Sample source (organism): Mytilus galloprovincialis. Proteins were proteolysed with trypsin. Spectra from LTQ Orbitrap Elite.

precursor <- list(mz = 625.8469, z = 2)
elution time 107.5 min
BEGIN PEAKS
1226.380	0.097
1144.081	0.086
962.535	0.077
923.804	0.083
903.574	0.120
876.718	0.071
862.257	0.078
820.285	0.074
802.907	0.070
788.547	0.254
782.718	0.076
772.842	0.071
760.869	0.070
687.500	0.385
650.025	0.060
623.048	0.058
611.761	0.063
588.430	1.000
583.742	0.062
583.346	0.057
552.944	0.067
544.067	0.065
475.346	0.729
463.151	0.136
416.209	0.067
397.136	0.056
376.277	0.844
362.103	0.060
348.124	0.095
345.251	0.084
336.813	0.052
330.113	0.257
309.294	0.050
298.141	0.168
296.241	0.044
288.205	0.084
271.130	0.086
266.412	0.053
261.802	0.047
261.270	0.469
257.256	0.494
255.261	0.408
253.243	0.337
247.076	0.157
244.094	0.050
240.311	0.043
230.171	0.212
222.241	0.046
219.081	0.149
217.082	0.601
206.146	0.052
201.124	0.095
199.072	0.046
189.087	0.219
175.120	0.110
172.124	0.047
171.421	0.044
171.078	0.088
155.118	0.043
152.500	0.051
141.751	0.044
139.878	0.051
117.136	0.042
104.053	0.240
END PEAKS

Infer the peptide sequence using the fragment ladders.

Since the precursor at m/z 625.8469 has charge 2+, its neutral mass is 1249.679 Da.

The y series is read from the C-terminus and starts from water plus a proton (19.018):
y1 376.277: +357.259 = K(+229.16)
y2 475.346: +99.069 = V
y3 588.430: +113.084 = L/I
y4 687.500: +99.070 = V
y5 788.547: +101.047 = T
y6 903.574: +115.027 = D
Subtracting the last y ion from MH+: 347.11 = unidentified residues

The b ions, taken from the N-terminus, build up from a proton (1.007):
b2 217.082: +216.075 = perhaps D + T, or E + S (order unknown)
b3 348.124: +131.042 = M
b4 463.151: +115.027 = D

Sequence with mass gaps: [216.075]MDTVLVK[+229.1629]. Each L may be isoleucine.

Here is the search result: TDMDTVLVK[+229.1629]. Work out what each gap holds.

Gap 216.075 -> TD (216.075)
Total: 1249.679 Da calculated, 1249.679 Da from the precursor.

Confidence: 99%
Peak labels:
ion	m/z
y1	376.277
y2	475.346
y3	588.430
y4	687.500
y5	788.547
y6	903.574
b2	217.082
b3	348.124
b4	463.151
b2-H2O	199.072
b3-H2O	330.113
a2	189.087
internal TV	201.124
internal DM-CO	219.081
internal DM	247.076
internal DMD	362.103
M immonium	104.053
intact tag	230.171